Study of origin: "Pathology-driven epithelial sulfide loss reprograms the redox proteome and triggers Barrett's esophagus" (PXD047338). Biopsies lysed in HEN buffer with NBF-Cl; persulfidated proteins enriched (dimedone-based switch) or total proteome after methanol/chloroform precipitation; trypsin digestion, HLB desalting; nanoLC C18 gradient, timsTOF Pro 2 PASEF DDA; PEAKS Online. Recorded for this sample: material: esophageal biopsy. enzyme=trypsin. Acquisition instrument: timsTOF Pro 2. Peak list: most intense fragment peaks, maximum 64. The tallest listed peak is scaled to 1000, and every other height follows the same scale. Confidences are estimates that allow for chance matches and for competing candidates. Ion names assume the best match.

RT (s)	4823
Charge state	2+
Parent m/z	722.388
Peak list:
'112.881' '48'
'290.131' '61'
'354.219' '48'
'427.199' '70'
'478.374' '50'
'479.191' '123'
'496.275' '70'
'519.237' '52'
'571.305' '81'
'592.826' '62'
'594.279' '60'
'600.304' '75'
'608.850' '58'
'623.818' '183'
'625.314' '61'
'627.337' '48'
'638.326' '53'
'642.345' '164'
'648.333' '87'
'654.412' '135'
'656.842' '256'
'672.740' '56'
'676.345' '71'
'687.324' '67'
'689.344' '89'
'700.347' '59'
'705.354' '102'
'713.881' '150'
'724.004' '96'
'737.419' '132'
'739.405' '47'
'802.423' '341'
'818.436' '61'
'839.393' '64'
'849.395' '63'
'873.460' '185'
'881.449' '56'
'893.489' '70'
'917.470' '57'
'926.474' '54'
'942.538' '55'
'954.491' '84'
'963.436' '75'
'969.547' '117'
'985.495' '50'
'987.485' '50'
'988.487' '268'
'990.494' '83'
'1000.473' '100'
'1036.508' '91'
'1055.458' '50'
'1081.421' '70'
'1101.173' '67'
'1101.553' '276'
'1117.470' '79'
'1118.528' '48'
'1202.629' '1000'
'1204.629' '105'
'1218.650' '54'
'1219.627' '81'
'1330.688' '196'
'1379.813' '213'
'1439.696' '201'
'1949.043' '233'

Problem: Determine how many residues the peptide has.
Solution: Peptide length = 13 residues.

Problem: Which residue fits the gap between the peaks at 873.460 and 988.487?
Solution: The spacing comes out at 115.027. That corresponds to aspartate (D), residue mass 115.027.

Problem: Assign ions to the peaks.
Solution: [(571.305, "b5"), (625.314, "b6-NH3"), (642.345, "b6"), (656.842, "y12-H2O²⁺"), (689.344, "y6"), (713.881, "p-NH3²⁺"), (737.419, "b7-H2O"), (802.423, "y7"), (873.460, "y8"), (988.487, "y9"), (1202.629, "y11"), (1330.688, "y12")]

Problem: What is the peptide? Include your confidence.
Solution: IQTLDALNDALEK
Probability: 0.99

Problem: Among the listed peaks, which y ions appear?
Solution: y6, y7, y8, y9, y11 and y12.

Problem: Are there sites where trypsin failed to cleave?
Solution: No missed cleavages.